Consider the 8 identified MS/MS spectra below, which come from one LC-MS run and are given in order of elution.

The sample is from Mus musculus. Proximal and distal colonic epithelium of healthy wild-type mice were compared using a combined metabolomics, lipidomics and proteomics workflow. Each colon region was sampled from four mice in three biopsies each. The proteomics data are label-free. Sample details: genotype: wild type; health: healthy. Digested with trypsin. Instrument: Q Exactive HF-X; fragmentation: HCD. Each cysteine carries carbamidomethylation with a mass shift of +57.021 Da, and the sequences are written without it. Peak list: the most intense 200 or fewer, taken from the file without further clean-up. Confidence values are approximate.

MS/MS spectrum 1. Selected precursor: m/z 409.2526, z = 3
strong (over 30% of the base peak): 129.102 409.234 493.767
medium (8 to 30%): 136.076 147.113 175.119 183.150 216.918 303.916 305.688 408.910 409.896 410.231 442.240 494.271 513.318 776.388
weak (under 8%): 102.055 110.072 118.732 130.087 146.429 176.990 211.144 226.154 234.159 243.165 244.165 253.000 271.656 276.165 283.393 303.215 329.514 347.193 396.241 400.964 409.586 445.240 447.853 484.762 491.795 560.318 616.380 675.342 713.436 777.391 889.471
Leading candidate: RKVEPPFKPK - fairly confident, 90%
PTMs: none | Chemical formula: C58H96N16O13 | Intensity explained: 34% | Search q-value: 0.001 | Protein's organism: Mus musculus
Matched peaks: 102.055 = immonium E | 129.102 = y1-H2O | 130.087 = y1-NH3 | 147.113 = y1 | 226.154 = y2-H2O | 244.165 = y2 | 305.688 = b5++ | 491.795 = b8++ | 513.318 = b4 | 616.380 = y5 | 713.436 = y6

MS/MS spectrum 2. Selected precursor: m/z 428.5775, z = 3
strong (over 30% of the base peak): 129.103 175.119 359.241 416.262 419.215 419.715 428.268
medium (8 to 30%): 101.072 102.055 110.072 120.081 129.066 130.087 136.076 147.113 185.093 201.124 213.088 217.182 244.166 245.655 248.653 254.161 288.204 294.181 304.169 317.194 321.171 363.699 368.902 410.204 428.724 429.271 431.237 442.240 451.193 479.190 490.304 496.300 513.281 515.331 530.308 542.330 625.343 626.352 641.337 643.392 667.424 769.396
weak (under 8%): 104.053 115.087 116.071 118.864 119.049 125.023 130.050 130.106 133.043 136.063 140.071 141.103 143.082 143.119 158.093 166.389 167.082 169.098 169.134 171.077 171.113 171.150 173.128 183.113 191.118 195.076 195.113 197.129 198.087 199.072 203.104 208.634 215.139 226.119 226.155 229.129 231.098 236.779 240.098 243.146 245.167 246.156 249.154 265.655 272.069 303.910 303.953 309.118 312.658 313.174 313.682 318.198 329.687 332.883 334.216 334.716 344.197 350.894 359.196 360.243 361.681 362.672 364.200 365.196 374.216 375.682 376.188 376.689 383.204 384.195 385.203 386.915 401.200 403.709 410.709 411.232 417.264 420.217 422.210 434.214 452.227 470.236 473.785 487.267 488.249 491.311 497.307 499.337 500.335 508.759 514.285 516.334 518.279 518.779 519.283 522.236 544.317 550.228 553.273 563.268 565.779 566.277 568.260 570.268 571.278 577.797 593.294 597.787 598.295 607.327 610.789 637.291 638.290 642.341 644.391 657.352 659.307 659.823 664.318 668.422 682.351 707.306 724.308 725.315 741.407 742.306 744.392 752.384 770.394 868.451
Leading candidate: LRGDAQQVVAAR - confident, 99%
PTMs: none | Chemical formula: C53H94N20O17 | Intensity explained: 18% | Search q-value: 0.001 | Protein's organism: Mus musculus
Matched peaks: 101.072 = immonium Q | 158.093 = y1-NH3 | 175.119 = y1 | 208.634 = y4++ | 229.129 = y2-NH3 | 312.658 = b6-NH3++ | 313.682 = y6-NH3++ | 317.194 = y3 | 318.198 = y3 13C | 321.171 = b6++ | 416.262 = y4 | 417.264 = y4 13C | 442.240 = b4 | 513.281 = b5 | 514.285 = b5 13C | 515.331 = y5 | 516.334 = y5 13C | 641.337 = b6 | 642.341 = b6 13C | 643.392 = y6 | 644.391 = y6 13C | 741.407 = a7 | 769.396 = b7 | 770.394 = b7 13C

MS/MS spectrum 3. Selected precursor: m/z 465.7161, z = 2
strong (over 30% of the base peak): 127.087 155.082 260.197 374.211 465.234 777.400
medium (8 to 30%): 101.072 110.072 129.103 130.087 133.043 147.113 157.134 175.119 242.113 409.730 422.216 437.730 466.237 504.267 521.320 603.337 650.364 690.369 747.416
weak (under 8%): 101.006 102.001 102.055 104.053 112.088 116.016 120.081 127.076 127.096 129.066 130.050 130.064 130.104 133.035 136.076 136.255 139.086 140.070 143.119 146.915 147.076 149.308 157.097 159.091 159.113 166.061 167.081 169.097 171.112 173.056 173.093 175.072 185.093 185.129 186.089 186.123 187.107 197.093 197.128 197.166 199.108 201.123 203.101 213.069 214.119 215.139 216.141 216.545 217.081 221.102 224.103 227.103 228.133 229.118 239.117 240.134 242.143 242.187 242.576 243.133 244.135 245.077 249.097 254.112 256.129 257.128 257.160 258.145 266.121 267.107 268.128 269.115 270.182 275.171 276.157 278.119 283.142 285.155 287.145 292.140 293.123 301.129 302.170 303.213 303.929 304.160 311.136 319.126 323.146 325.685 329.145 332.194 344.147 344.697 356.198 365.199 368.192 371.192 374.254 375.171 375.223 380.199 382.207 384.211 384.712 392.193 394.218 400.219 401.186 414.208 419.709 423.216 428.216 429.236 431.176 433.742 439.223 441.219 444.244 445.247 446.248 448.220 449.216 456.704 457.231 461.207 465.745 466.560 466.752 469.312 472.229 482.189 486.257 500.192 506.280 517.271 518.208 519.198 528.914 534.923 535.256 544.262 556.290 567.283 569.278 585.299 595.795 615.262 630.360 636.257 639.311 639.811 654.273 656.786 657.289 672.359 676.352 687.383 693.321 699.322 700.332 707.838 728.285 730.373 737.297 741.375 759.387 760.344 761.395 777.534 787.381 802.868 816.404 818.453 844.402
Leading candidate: EVDSSHEK - fairly confident, 90%
PTMs: none | Chemical formula: C37H59N11O17 | Intensity explained: 13% | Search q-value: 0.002 | Protein's organism: Mus musculus
Matched peaks: 102.055 = a1 | 110.072 = immonium H | 129.103 = y1-H2O | 130.087 = y1-NH3 | 147.113 = y1 | 201.123 = a2 | 229.118 = b2 | 242.113 = y4-NH3++ | 258.145 = y2-H2O | 276.157 = y2 | 319.126 = b6-H2O++ | 344.147 = b3 | 392.193 = y7-H2O++ | 401.186 = y7++ | 431.176 = b4 | 456.704 = p-H2O++ | 500.192 = b5-H2O | 518.208 = b5 | 569.278 = y5-H2O
Apparently also in the isolation window: GPSSVEDIK (2+, m/z 466.24): 155.082 = b2 | 260.197 = y2 | 329.145 = b4 | 375.223 = y3 | 428.216 = b5 | 504.267 = y4 | 603.337 = y5 | 690.369 = y6 | 777.400 = y7

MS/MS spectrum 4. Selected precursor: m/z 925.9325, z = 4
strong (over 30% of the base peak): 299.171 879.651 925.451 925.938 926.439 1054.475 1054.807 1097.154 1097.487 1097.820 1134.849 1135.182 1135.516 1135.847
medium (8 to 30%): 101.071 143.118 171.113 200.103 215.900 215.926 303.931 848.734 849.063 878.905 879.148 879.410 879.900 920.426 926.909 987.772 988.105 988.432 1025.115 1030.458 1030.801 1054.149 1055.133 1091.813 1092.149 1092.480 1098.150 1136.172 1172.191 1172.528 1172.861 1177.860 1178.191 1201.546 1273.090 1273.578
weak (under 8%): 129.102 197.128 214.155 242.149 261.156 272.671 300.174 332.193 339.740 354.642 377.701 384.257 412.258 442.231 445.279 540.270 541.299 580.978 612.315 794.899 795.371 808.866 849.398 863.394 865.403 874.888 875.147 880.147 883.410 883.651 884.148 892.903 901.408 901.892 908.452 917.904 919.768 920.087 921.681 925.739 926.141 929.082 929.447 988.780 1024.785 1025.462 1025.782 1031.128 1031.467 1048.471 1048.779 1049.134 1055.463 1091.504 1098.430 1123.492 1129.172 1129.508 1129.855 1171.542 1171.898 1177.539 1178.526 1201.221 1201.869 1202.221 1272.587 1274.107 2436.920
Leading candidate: VAQLEAQCQEPCKDSVQIHDTTGKDCQEIANK - fairly confident, 90%
PTMs: only the fixed ones | Chemical formula: C150H246N46O57S3 | Intensity explained: 51% | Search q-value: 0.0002 | Protein's organism: Mus musculus
Matched peaks: 101.071 = immonium Q | 129.102 = y1-H2O | 143.118 = a2 | 171.113 = b2 | 200.103 = internal AQ | 214.155 = internal QL-CO | 242.149 = internal QL | 261.156 = y2 | 299.171 = b3 | 300.174 = b3 13C | 332.193 = y3 | 412.258 = b4 | 442.231 = internal AQLE | 445.279 = y4 | 541.299 = b5 | 808.866 = y14++ | 848.734 = y22+++ | 849.063 = y22+++ 13C | 849.398 = y22+++ 13C2 | 865.403 = y15++ | 883.410 = b8-NH3 | 921.681 = p-NH3++++ | 929.447 = y16++ | 987.772 = y25+++ | 988.105 = y25+++ 13C | 988.432 = y25+++ 13C2 | 1030.458 = y26+++ | 1030.801 = y26+++ 13C | 1031.128 = y26+++ 13C2 | 1031.467 = y26+++ 13C3 | 1054.149 = y27+++ | 1054.475 = y27+++ 13C | 1054.807 = y27+++ 13C2 | 1055.133 = y27+++ 13C3 | 1097.154 = y28+++ | 1097.487 = y28+++ 13C | 1097.820 = y28+++ 13C2 | 1098.150 = y28+++ 13C3 | 1134.849 = y29+++ | 1135.182 = y29+++ 13C | 1135.516 = y29+++ 13C2 | 1135.847 = y29+++ 13C3 | 1177.539 = y30+++ | 1201.221 = y31+++ | 1201.546 = y31+++ 13C | 1272.587 = y22++ | 1273.090 = y22++ 13C

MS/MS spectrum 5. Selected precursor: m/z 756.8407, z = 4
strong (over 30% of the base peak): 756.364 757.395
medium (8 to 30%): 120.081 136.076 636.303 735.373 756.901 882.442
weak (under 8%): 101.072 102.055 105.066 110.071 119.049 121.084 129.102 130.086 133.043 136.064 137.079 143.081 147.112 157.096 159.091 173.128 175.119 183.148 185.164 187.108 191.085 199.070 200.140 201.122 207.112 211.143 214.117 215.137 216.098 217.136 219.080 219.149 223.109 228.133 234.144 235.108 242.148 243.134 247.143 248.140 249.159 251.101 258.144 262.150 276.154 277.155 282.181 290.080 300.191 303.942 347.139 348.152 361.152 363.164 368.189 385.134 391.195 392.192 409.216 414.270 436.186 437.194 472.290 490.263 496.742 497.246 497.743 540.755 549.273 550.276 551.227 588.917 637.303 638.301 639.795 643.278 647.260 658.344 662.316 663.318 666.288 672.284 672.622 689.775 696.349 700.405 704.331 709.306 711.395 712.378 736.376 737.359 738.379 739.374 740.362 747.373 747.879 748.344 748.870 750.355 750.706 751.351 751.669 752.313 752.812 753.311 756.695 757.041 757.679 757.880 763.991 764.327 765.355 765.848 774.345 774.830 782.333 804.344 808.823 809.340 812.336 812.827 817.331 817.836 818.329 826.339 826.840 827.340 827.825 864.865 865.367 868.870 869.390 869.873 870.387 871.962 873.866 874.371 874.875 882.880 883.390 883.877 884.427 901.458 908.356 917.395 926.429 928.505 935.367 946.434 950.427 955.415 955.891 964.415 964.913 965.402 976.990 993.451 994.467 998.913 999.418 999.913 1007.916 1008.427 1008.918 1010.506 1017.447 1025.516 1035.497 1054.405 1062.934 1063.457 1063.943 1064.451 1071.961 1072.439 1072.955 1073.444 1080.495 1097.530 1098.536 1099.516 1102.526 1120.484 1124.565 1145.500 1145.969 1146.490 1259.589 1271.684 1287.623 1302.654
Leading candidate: SMQYHSNSGKEEGSELYSQFVSLCEK - confident, 99%
PTMs: only the fixed ones | Chemical formula: C128H194N34O47S2 | Intensity explained: 36% | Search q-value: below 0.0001 | Protein's organism: Mus musculus
Matched peaks: 101.072 = immonium Q | 102.055 = immonium E | 110.071 = immonium H | 120.081 = immonium F | 121.084 = immonium F 13C | 129.102 = y1-H2O | 130.086 = y1-NH3 | 133.043 = immonium C(cam) | 136.076 = immonium Y | 137.079 = immonium Y 13C | 147.112 = y1 | 173.128 = internal SL-CO | 187.108 = internal VS | 191.085 = a2 | 201.122 = internal SL | 216.098 = internal SQ | 219.080 = b2 | 219.149 = internal FV-CO | 223.109 = internal YS-CO | 243.134 = internal EL | 247.143 = internal FV | 249.159 = internal LY-CO | 251.101 = internal YS | 258.144 = y2-H2O | 276.154 = y2 | 277.155 = internal LY | 282.181 = internal VSL-H2O | 290.080 = internal CE | 300.191 = internal VSL | 347.139 = b3 | 361.152 = internal SLC | 368.189 = y6++ | 436.186 = y3 | 496.742 = y8-H2O++ | 497.246 = y8-H2O++ 13C | 497.743 = y8-H2O++ 13C2 | 540.755 = y9-NH3++ | 549.273 = y4 | 550.276 = y4 13C | 551.227 = b15+++ | 588.917 = b16+++ | 636.303 = y5 | 637.303 = y5 13C | 638.301 = y5 13C2 | 643.278 = b17+++ | 647.260 = b5 | 672.284 = b18+++ | 672.622 = b18+++ 13C | 709.306 = b13-H2O++ | 735.373 = y6 | 736.376 = y6 13C | 763.991 = b20+++ | 764.327 = b20+++ 13C | 817.331 = b15-H2O++ | 817.836 = b15-H2O++ 13C | 826.339 = b15++ | 826.840 = b15++ 13C | 827.340 = b15++ 13C2 | 873.866 = b16-H2O++ | 874.371 = b16-H2O++ 13C | 874.875 = b16-H2O++ 13C2 | 882.442 = y7 | 882.880 = b16++ | 935.367 = b8 | 955.415 = b17-H2O++ | 955.891 = b17-NH3++ | 964.415 = b17++ | 964.913 = b17++ 13C | 998.913 = b18-H2O++ | 999.418 = b18-H2O++ 13C | 999.913 = b18-H2O++ 13C2 | 1007.916 = b18++ | 1010.506 = y8 | 1062.934 = b19-H2O++ | 1063.457 = b19-NH3++ | 1071.961 = b19++ | 1080.495 = y9-NH3 | 1097.530 = y9 | 1098.536 = y9 13C | 1120.484 = b10 | 1145.500 = b20++

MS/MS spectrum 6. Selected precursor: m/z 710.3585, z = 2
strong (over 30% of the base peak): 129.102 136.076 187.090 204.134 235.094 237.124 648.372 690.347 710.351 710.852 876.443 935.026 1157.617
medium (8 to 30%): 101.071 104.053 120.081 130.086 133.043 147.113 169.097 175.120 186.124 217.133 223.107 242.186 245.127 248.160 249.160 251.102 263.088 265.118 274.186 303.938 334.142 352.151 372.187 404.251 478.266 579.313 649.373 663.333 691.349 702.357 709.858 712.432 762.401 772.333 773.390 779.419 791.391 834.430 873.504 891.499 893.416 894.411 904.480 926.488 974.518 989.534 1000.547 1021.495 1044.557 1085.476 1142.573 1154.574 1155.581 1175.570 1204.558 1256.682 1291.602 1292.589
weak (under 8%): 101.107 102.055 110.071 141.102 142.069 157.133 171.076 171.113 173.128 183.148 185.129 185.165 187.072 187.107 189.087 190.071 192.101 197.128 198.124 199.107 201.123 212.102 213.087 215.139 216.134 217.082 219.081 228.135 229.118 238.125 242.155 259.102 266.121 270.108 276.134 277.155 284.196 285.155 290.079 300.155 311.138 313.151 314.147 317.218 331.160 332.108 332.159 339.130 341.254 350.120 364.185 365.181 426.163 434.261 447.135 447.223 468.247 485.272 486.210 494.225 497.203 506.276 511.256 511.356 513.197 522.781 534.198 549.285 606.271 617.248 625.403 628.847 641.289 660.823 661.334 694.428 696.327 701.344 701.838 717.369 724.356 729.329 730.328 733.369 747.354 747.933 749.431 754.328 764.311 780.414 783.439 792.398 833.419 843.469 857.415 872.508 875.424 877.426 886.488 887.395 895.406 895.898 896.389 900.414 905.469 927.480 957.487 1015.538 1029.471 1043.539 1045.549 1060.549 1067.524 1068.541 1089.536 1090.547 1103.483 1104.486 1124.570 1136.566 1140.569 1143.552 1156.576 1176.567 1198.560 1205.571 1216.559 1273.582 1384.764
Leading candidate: KSDYFMPFSIGK - fairly confident, 90%
PTMs: none | Chemical formula: C67H98N14O18S | Intensity explained: 31% | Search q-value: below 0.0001 | Protein's organism: Mus musculus
Matched peaks: 101.107 = a1 | 104.053 = immonium M | 120.081 = immonium F | 129.102 = y1-H2O | 130.086 = y1-NH3 | 136.076 = immonium Y | 147.113 = y1 | 186.124 = y2-H2O | 187.107 = y2-NH3 | 198.124 = b2-H2O | 199.107 = b2-NH3 | 204.134 = y2 | 216.134 = b2 | 313.151 = b3-H2O | 314.147 = internal PFS-H2O | 317.218 = y3 | 331.160 = b3 | 332.159 = internal PFS | 404.251 = y4 | 426.163 = internal DYF | 494.225 = b4 | 513.197 = internal SDYF | 641.289 = b5 | 648.372 = y6 | 649.373 = y6 13C | 701.344 = p-H2O++ | 701.838 = p-NH3++ | 710.351 = p++ | 710.852 = p++ 13C | 754.328 = b6-H2O | 772.333 = b6 | 779.419 = y7 | 926.488 = y8 | 1085.476 = b9-H2O | 1089.536 = y9 | 1090.547 = y9 13C | 1103.483 = b9 | 1104.486 = b9 13C | 1198.560 = b10-H2O | 1204.558 = y10 | 1205.571 = y10 13C | 1216.559 = b10 | 1273.582 = b11 | 1291.602 = y11

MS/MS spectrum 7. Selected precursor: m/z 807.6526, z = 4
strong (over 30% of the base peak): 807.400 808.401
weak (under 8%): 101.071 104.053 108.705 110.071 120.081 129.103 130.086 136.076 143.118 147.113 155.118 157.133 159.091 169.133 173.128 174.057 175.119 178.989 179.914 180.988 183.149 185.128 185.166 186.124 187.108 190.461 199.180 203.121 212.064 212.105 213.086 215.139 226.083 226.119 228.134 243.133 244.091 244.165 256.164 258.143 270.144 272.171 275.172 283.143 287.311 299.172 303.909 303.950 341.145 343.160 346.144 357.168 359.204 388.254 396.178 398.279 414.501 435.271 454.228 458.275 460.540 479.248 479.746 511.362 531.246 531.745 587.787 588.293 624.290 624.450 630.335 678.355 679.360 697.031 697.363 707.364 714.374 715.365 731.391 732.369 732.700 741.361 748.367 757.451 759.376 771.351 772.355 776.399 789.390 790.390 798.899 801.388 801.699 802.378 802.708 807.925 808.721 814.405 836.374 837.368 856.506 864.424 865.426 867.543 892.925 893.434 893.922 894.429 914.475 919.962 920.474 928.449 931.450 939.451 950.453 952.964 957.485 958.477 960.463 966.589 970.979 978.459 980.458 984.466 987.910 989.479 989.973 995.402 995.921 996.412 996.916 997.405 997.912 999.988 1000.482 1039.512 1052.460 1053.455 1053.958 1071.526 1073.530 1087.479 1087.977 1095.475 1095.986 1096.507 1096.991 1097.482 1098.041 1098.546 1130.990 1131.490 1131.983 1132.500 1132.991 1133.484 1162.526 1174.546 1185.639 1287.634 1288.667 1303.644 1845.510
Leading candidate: MQHLNPDPQLIPDQITTDVNPECLVSPR - fairly confident, 90%
PTMs: only the fixed ones | Chemical formula: C138H223N39O46S2 | Intensity explained: 6% | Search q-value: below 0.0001 | Protein's organism: Mus musculus
Matched peaks: 101.071 = immonium Q | 104.053 = immonium M | 110.071 = immonium H | 175.119 = y1 | 272.171 = y2 | 359.204 = y3 | 458.275 = y4 | 479.248 = y8++ | 479.746 = y8++ 13C | 531.246 = b9++ | 531.745 = b9++ 13C | 587.787 = b10++ | 588.293 = b10++ 13C | 624.290 = b5 | 731.391 = y6 | 741.361 = b13-H2O++ | 814.405 = b14++ | 836.374 = b7 | 957.485 = y8 | 970.979 = y17++ | 1071.526 = y9 | 1287.634 = b11

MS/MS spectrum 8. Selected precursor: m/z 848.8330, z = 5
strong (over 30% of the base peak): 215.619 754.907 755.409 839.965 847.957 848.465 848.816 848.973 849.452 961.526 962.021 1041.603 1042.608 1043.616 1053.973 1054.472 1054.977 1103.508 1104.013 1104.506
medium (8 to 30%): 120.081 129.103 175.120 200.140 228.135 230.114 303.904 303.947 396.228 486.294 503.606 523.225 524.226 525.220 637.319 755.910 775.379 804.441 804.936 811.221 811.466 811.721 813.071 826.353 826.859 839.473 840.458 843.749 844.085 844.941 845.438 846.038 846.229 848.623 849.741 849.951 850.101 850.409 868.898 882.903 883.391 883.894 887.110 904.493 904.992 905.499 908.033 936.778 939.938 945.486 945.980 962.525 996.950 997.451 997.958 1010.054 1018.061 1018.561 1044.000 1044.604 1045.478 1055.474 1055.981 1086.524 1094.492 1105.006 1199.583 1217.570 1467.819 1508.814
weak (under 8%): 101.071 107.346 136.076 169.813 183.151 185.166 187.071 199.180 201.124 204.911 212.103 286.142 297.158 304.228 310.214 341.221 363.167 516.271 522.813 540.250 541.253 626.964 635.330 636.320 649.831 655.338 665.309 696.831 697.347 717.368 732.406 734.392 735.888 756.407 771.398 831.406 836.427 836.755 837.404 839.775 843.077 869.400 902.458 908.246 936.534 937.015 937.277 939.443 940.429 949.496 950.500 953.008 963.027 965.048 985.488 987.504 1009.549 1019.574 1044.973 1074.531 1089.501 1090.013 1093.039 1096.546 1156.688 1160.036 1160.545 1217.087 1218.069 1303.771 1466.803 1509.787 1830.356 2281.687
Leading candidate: EREYLQCLHFDCLLDGGVINLSVPIVLTATHEDKER - fairly confident, 90%
PTMs: only the fixed ones | Chemical formula: C185H295N51O59S2 | Intensity explained: 42% | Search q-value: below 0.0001 | Protein's organism: Mus musculus
Matched peaks: 101.071 = immonium Q | 120.081 = immonium F | 136.076 = immonium Y | 175.120 = y1 | 286.142 = internal LDG | 310.214 = internal VPI | 341.221 = internal INL | 503.606 = y13+++ | 649.831 = y11++ | 754.907 = y13++ | 755.409 = y13++ 13C | 755.910 = y13++ 13C2 | 756.407 = y13++ 13C3 | 804.441 = y14++ | 804.936 = y14++ 13C | 826.353 = b12++ | 826.859 = b12++ 13C | 882.903 = b13++ | 904.493 = y16++ | 904.992 = y16++ 13C | 905.499 = y16++ 13C2 | 939.443 = b14++ | 939.938 = b14++ 13C | 953.008 = y17-NH3++ | 961.526 = y17++ | 962.021 = y17++ 13C | 962.525 = y17++ 13C2 | 963.027 = y17++ 13C3 | 985.488 = y8 | 996.950 = b15++ | 997.451 = b15++ 13C | 997.958 = b15++ 13C2 | 1009.549 = y18-NH3++ | 1010.054 = y18-NH3++ 13C | 1018.061 = y18++ | 1018.561 = y18++ 13C | 1044.973 = b17-H2O++ | 1045.478 = b17-H2O++ 13C | 1053.973 = b17++ | 1054.472 = b17++ 13C | 1054.977 = b17++ 13C2 | 1055.474 = b17++ 13C3 | 1086.524 = y9 | 1094.492 = b18-H2O++ | 1103.508 = b18++ | 1104.013 = b18++ 13C | 1104.506 = b18++ 13C2 | 1105.006 = b18++ 13C3 | 1160.036 = b19++ | 1160.545 = b19++ 13C | 1199.583 = y10 | 1217.087 = b20++ | 1508.814 = y13